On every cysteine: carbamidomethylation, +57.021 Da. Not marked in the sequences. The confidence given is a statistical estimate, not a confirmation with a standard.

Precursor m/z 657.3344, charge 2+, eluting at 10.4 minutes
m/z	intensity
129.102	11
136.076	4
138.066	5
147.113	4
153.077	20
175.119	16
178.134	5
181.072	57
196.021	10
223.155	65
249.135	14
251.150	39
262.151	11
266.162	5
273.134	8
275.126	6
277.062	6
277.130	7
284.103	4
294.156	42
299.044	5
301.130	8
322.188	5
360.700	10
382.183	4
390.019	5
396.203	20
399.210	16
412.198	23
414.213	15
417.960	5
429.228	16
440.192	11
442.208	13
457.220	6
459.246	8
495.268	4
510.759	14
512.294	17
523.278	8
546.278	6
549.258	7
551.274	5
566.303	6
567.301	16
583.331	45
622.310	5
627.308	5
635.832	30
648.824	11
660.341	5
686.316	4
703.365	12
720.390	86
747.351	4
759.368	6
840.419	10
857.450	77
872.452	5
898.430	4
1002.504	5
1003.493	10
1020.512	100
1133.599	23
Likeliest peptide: (carb)-HIYHHALHSR
Certainty: 99%
Molecular formula: C58H84N22O14
Precursor mass error: +0.4 ppm
Intensity explained: 77%
Bond coverage: 9 of 9
Order taken from the database: none
Matched peaks:
136.076 → Imm-Y
153.077 → a1
175.119 → y1
181.072 → b1
223.155 → int LH-CO
251.150 → int LH
262.151 → y2
266.162 → a2
273.134 → int YH-CO
275.126 → int HH
294.156 → b2
301.130 → int YH
322.188 → int HAL
360.700 → y6^2+
382.183 → y3-NH3
399.210 → y3
414.213 → int IYH
429.228 → y7^2+
457.220 → b3
459.246 → int HHAL
495.268 → y4-NH3
510.759 → y8^2+
512.294 → y4
551.274 → int IYHH
566.303 → y5-NH3
567.301 → y9^2+
583.331 → y5
648.824 → p-NH3^2+
703.365 → y6-NH3
720.390 → y6
840.419 → y7-NH3
857.450 → y7
1002.504 → y8-H2O
1003.493 → y8-NH3
1020.512 → y8
1133.599 → y9

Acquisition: Species sampled: Homo sapiens. Recorded for this sample: clinical group: histologically normal; time: adult; material: natural killer cells; extract: basic reversed-phase peptide fractionation; method: basic reversed-phase fractionation, LTQ Orbitrap Elite; fraction: 11. Note that fragmentation was by HCD.